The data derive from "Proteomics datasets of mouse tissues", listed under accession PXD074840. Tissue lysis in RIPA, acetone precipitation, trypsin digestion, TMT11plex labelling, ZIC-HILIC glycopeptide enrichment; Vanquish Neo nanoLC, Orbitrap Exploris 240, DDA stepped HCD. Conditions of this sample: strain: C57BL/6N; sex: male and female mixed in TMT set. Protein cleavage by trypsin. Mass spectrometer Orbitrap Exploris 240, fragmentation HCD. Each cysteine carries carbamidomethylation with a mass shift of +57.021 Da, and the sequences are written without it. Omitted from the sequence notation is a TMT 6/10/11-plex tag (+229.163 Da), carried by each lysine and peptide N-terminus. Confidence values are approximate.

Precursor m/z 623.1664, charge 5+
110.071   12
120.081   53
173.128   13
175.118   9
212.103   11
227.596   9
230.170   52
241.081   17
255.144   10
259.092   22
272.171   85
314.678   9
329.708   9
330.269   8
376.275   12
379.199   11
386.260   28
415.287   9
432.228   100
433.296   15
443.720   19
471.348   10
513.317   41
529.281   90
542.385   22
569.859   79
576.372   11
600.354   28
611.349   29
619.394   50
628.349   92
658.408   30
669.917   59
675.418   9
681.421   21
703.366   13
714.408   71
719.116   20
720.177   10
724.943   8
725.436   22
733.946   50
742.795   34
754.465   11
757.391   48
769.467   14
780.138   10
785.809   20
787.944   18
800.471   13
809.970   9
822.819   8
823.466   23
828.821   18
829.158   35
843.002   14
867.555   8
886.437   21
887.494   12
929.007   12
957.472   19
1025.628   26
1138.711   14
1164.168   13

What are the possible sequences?
1) SDPVEEAIKFAQTVIGKPIEPR	very strong, 99%

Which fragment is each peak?
432.228 → b2
628.349 → b4
529.281 → b3
272.171 → y2
569.859 → y8^2
714.408 → b9^2
669.917 → y10^2
120.081 → immonium F
230.170 → intact tag
619.394 → y9^2
733.946 → y11^2
757.391 → b5
513.317 → y7^2
829.158 → y18^3 M+1
742.795 → y16^3
611.349 → y5
600.354 → a4
1025.628 → y7
823.466 → b11^2
542.385 → AIK internal
725.436 → y11-NH3^2
259.092 → EE internal
681.421 → y14^3
886.437 → b6
785.809 → y17^3
719.116 → y15^3
957.472 → b7
787.944 → b10^2
828.821 → y18^3
241.081 → EE-H2O internal
1138.711 → y8
769.467 → y12^2
843.002 → y13^2
887.494 → b12^2
929.007 → b13-H2O^2
576.372 → KFA internal
255.144 → y2-NH3
471.348 → IK internal
415.287 → GK internal
175.118 → y1
724.943 → y11-H2O^2

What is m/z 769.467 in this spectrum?
m/z 769.467 represents y12^2, namely the last 12 residues (AQTVIGKPIEPR), charge 2+.